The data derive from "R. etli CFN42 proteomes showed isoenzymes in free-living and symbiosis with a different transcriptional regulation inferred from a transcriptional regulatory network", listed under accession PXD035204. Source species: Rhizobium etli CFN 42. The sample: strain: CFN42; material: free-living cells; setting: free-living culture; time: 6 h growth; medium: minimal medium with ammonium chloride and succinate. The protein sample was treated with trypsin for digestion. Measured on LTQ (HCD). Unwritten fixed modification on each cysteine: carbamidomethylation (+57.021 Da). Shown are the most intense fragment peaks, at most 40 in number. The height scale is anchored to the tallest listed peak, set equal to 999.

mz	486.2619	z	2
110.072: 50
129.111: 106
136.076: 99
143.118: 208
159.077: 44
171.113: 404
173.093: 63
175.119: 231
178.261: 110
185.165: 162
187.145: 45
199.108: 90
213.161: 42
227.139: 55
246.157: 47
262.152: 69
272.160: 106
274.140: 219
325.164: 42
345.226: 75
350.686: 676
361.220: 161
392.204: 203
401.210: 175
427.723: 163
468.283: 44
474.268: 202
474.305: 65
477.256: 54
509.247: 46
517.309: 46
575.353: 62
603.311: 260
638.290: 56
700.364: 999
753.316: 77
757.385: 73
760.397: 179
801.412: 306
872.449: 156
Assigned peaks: 175.12: y1 | 246.16: y2 | 345.23: y3 | 474.27: y4 | 603.31: y5 | 700.36: y6 | 350.69: y6^2+ | 801.41: y7 | 401.21: y7^2+ | 872.45: y8 | 171.11: b2 | 272.16: b3 | 392.20: y7-18^2+ | 427.72: y8-18^2+ | 143.12: a2 | 477.26: precursor-18^2+ | 173.09: int. AT | 199.11: int. TP
Proposed sequence: VATPEEVAR (near certain, 99%)
Monoisotopic mass: 970.5084 Da
Precursor mass error: +0.9 ppm
Explained intensity: 70%
Cleavages seen: 8 of 8
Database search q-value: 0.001
Precursor neutral mass: 970.509 Da
Residues the ladder does not order: none